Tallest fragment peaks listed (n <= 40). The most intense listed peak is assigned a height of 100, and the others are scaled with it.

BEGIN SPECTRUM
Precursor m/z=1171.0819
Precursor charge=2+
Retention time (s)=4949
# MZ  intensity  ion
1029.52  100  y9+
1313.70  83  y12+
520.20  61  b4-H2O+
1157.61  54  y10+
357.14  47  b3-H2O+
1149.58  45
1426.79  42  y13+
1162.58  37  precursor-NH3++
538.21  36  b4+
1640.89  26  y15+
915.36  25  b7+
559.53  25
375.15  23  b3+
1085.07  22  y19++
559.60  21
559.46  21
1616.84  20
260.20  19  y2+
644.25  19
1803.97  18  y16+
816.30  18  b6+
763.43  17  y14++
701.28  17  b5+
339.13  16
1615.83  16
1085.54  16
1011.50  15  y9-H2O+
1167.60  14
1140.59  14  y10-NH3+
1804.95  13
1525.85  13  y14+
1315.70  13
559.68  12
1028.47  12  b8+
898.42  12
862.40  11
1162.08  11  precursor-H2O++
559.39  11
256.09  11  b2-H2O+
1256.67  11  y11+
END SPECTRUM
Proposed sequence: [Carbamyl]-ETTYYDVLGVKPNATQEELK
P(correct): 99%
Alternatives: none found
Mods: carbamylation on the N-terminus; Formula: C103H161N25O37; Calculated mass: 2340.1485 Da; Precursor error: +0.3 ppm; Taxon: Homo sapiens; Residues the ladder does not order: P12-E18, L19-K20

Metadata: Sampled organism(s): Homo sapiens. Experimental condition: strain: NB4; material: cells; medium: RPMI-1640; method: label-free nanoLC-MS/MS, Q Exactive, Top10 HCD. Cleavage enzyme: trypsin. MS/MS fragmentation: HCD.